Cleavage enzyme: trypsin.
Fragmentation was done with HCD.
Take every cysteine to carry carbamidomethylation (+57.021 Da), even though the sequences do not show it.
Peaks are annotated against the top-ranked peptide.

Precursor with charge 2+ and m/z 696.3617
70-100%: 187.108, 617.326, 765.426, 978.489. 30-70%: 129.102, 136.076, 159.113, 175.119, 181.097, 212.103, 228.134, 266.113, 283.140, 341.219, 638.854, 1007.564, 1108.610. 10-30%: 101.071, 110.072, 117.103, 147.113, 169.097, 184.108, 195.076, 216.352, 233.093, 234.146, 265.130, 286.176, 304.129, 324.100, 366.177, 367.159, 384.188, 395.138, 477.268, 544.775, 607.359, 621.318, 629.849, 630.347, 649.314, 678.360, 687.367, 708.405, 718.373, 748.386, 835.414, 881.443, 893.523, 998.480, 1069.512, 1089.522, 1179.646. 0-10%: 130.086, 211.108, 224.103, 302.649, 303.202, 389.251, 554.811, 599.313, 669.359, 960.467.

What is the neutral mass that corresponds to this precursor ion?
1390.709 Da, the result of (m/z minus 1.00728) times 2.

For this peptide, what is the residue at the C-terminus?
That is lysine (K).

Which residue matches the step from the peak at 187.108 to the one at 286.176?
The spacing comes out at 99.068. That corresponds to valine (V), residue mass 99.068.

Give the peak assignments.
y1 147.113
y2 234.146
y6 617.326
y7 718.373
y8 881.443
y9 978.489
b2 187.108
b3 286.176
y1-H2O 129.102
y1-NH3 130.086
y6-H2O 599.313
y10-NH3 1089.522
y10-H2O++ 544.775
b2-H2O 169.097
a2 159.113
imm Q 101.071
imm Y 136.076

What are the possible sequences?
  SVVQPYTPGQTSK (0.99)
Probable co-eluting peptide: NPATNKGTAFTIR (2+, m/z 695.87): y1 175.119, b2 212.103, b3 283.140, b4 384.188, y3 389.251, y5 607.359, y6 708.405, y7 765.426, y8 893.523, y9 1007.564, y10 1108.610, y11 1179.646